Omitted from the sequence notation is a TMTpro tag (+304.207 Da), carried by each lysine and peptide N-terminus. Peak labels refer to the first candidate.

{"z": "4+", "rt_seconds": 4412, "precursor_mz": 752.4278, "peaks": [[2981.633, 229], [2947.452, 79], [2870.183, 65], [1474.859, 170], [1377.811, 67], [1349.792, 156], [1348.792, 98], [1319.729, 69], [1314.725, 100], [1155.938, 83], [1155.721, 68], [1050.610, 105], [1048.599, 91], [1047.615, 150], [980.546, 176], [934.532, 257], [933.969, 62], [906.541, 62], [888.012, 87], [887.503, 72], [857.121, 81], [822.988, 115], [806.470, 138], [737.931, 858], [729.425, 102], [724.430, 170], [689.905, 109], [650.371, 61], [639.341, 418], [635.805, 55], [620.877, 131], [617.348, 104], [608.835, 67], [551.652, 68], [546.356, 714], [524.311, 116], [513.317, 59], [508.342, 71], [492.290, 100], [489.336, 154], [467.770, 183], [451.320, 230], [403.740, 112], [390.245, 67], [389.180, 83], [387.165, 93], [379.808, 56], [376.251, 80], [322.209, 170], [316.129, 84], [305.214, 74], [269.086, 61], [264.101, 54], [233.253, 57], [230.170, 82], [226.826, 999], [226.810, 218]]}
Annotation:
ion	m/z
y5	650.371
y8^2+	620.877
y9	1377.811
y10	1474.859
y10^2+	737.931
y10^3+	492.290
y12^2+	822.988
y13^2+	887.503
y14^2+	980.546
b1	376.251
b2	489.336
b3	546.356
b5	806.470
b6	934.532
b7	1047.615
y10-NH3^2+	729.425
a6	906.541
int. WEA	387.165
int. PYQ	389.180
cleaved tag	305.214
y13^2+ iso1	888.012
Putative peptide: ALGPYQLWEAVPHTGKPHQIR
P(correct): 0.99
Chemical formula: C127[13C]14H218N34[15N]4O34
Calculated monoisotopic mass: 3005.6849 Da
Error: -0.9 ppm
Share of listed intensity explained: 43%
Measured neutral mass: 3005.682 Da
Residues the ladder does not order: P4-Y5, A10-V11, T14-K16, P17-R21

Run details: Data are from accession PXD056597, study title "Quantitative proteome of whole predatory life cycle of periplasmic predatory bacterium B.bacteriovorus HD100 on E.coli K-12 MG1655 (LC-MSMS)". The sample was obtained from Bdellovibrio bacteriovorus HD100. Experimental condition: strain: HD100 and K-12 MG1655; material: cell pellet; genotype: wild type; medium: Ca/HEPES buffer. Enzymatic digestion was performed using trypsin. The peptides were measured on Orbitrap Fusion Lumos.